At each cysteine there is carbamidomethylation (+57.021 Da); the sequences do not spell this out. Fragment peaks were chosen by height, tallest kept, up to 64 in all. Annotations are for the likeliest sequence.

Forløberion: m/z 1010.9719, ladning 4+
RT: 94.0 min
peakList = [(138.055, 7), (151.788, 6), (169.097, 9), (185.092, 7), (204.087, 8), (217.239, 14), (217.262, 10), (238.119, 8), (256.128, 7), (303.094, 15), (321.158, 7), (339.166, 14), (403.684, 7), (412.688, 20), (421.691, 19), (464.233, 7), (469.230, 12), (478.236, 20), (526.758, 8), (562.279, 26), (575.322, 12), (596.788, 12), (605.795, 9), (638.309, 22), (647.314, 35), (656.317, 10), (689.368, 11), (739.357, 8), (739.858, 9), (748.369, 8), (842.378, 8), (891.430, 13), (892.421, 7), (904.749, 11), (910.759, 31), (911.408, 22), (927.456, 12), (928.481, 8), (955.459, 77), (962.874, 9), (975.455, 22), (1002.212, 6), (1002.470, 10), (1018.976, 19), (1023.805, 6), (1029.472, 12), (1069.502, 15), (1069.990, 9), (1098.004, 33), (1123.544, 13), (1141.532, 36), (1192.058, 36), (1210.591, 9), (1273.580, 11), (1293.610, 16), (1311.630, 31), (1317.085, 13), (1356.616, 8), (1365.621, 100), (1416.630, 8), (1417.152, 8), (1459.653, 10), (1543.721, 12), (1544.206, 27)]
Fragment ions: {"y26++": 1365.621, "b9": 955.459, "y22++": 1141.532, "y23++": 1192.058, "b13-H2O++": 647.314, "y21++": 1098.004, "b13": 1311.630, "y26+++": 910.759, "b11++": 562.279, "y18++": 975.455, "b8-H2O++": 412.688, "b9++": 478.236, "y19++": 1018.976, "b8++": 421.691, "b13-H2O": 1293.610, "y20++": 1069.502, "y25++": 1317.085, "b11": 1123.544, "y8": 891.430, "y30+++": 1029.472, "b9-H2O++": 469.230, "b12-H2O++": 596.788, "y30++": 1543.721, "y24++": 1273.580, "y6": 689.368, "b13++": 656.317, "y28++": 1459.653, "b12++": 605.795, "int(PA)": 169.097, "b15-NH3++": 739.858, "b12": 1210.591, "int(PAS-H2O)": 238.119, "b10++": 526.758, "y26-H2O++": 1356.616, "b15++": 748.369, "b15-H2O++": 739.357, "b8": 842.378, "int(PAS)": 256.128, "int(PS)": 185.092}
Peptide call: SRGEHSSTLPASTPSYTSGTSPTSLSSLEEDSDSSPSRR - highly likely, 90%
Explained intensity: 74%
Cleavages seen: 16 of 38
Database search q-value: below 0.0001
Protein: Protein bassoon (BSN, Q9UPA5)
Taxon: Homo sapiens
Observed mass: 4039.858 Da
Order not fixed by the main ion series: S1-T8, P22-D31, S32-D33, S34-R39

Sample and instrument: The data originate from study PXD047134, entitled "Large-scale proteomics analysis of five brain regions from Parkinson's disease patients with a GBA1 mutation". The material is from Homo sapiens. Recorded for this sample: material: brain tissue; clinical group: idiopathic Parkinson's disease. The enzyme used for digestion was trypsin. Instrument: Q Exactive HF (fragmentation by HCD).